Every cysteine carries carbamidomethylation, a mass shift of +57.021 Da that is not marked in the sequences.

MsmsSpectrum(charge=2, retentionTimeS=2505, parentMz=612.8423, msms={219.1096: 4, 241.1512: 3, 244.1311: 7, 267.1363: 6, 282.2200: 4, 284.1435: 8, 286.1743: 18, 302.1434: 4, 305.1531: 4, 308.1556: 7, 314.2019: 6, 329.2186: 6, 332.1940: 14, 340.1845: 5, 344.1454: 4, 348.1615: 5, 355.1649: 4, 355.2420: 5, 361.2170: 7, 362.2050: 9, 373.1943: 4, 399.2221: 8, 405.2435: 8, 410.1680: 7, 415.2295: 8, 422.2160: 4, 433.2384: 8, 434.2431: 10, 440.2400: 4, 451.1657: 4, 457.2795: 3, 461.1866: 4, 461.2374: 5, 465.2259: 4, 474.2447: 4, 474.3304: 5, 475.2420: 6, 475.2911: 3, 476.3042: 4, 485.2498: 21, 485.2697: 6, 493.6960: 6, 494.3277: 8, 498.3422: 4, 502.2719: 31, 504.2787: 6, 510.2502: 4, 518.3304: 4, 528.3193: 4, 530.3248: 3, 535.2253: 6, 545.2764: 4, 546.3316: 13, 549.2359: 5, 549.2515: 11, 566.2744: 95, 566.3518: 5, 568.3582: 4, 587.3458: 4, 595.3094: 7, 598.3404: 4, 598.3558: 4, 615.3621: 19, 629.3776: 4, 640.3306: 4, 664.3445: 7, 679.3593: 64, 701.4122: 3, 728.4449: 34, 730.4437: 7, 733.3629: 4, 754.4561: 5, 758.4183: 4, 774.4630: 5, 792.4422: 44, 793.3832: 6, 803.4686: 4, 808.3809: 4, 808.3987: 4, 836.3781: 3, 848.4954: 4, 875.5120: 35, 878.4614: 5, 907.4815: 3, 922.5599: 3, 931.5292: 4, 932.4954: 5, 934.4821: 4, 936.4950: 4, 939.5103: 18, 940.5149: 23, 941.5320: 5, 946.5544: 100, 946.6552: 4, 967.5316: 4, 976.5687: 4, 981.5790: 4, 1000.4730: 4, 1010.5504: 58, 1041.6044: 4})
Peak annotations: y4 566.2744; y5 +L 679.3593; y5 2+ 340.1845; y6 +L 792.4422; y7 +F 939.5103; y8 +A 1010.5504; b3 +TIA 286.1743; b4 +F 433.2384; b5 +L 546.3316; y4-NH3 549.2515; y5-CH4SO 615.3621; y6-CH4SO 728.4449; y7-CH4SO 875.5120; y8-CH4SO 946.5544; b4-H2O 415.2295; b5-H2O 528.3193; a5 518.3304; internal IAF 332.1940
Top candidate: TIAFLLPM(+15.99)FR
Certainty: 99%
Modified residues: oxidation on M8; Elemental formula: C59H93N13O13S; Theoretical neutral mass: 1223.6737 Da; Precursor mass error: -2.9 ppm; Share of listed intensity explained: 55%; Bond coverage: 5 of 9; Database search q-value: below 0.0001; Protein: Probable ATP-dependent RNA helicase DDX46 (Ddx46, Q569Z5); Residues: 423-432; Organism: Mus musculus; Precursor neutral mass: 1223.670 Da; Order not shown by the fragments: T1-I2, P7-R10

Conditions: In terms of species, the sample is from Mus musculus. Sample details: material: spleen macrophages; health: beta-thalassemia; genotype: Hbbth3/+ (heterozygous beta1/beta2 globin deletion). The proteins were cleaved with trypsin. Mass spectrometer: timsTOF Pro 2.